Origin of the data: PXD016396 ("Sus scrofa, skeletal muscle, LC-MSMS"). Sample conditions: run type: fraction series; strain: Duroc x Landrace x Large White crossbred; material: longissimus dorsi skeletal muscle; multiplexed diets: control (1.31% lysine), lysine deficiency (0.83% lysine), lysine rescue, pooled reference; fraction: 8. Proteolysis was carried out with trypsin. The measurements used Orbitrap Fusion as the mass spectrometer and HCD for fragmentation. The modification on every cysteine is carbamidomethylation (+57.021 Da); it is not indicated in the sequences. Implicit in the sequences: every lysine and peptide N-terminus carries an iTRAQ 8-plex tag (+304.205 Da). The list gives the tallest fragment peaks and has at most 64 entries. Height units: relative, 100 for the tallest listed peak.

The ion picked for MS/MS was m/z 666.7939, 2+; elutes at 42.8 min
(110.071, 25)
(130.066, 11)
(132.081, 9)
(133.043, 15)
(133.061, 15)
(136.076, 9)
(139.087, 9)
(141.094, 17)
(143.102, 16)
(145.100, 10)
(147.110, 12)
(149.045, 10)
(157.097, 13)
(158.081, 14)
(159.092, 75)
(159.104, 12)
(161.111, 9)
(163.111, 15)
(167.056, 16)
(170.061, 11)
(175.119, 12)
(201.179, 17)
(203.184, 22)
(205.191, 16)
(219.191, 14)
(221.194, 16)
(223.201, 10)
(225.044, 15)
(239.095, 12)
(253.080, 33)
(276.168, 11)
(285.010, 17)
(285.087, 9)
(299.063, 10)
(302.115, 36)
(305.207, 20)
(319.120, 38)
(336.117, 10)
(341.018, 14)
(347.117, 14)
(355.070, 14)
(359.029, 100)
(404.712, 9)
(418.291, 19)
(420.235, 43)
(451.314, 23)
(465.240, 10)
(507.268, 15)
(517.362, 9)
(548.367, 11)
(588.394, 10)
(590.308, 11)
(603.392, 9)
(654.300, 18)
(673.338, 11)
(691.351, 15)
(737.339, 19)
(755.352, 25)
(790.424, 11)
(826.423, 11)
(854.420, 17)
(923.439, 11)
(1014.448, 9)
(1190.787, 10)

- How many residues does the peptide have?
  8 amino acid residues.

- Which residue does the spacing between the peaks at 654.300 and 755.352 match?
  A difference of 101.052 is observed; it matches threonine (T), residue mass 101.048.

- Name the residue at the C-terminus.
  Asparagine [N].

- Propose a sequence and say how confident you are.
  DSM(+15.99)TVCWN [0.99]

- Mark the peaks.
  y1 at 133.061 | b1 at 420.235 | b2 at 507.268 | b3 at 654.300 | b4 at 755.352 | b5 at 854.420 | b6 at 1014.448 | y2-NH3 at 302.115 | b3-CH4SO at 590.308 | b4-CH4SO at 691.351 | b4-H2O at 737.339 | b5-CH4SO at 790.424 | a5 at 826.423 | immonium C(cam) at 133.043 | immonium W at 159.092

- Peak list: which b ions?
  b1, b2, b3, b4, b5 and b6.